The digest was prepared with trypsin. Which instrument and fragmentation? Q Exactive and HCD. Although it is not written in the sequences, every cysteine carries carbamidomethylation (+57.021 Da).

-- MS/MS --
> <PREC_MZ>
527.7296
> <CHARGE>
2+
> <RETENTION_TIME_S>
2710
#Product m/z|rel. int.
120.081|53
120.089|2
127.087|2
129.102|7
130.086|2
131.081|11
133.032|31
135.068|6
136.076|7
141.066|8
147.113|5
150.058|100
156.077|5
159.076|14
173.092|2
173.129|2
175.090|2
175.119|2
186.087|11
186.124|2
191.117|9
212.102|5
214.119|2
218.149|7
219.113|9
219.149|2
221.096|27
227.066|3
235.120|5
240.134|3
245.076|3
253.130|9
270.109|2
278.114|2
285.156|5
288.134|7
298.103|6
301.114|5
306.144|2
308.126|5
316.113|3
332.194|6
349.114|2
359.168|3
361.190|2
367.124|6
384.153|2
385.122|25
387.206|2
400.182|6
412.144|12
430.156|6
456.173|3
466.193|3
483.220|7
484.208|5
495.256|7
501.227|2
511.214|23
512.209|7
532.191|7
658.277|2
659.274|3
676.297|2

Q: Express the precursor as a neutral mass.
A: 1053.445 Da = 2 × (m/z − 1.00728).

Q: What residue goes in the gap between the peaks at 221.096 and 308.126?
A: Difference 87.030, in line with serine (S) (residue mass 87.032).

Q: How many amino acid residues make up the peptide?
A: A total of 10 residues.

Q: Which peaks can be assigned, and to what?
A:
* 150.058 = y1 +M
* 221.096 = y2 +A
* 308.126 = y3 +S
* 245.076 = b2 +ED
* 316.113 = b3 +A
* 430.156 = b4 +N
* 676.297 = b6 +VF
* 227.066 = b2-H2O
* 298.103 = b3-H2O
* 412.144 = b4-H2O
* 511.214 = b5-H2O
* 658.277 = b6-H2O
* 659.274 = b6-NH3
* 131.081 = AS-CO internal
* 141.066 = AS-H2O internal
* 159.076 = AS internal
* 186.087 = AN internal
* 186.124 = NV-CO internal
* 191.117 = FA-CO internal
* 214.119 = NV internal
* 219.113 = FA internal
* 285.156 = ANV internal
* 288.134 = FAS-H2O internal
* 301.114 = DAN internal
* 306.144 = FAS internal
* 361.190 = NVF internal
* 400.182 = DANV internal
* 120.081 = imm. F

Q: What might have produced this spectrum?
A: EDANVFASAM (confidence 99%)

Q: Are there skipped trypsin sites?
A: None were missed.

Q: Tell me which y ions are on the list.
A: y1, y2 and y3.

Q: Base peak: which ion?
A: The peak at m/z 150.058 is assigned to y1, which represents the last residue (M), charge 1+.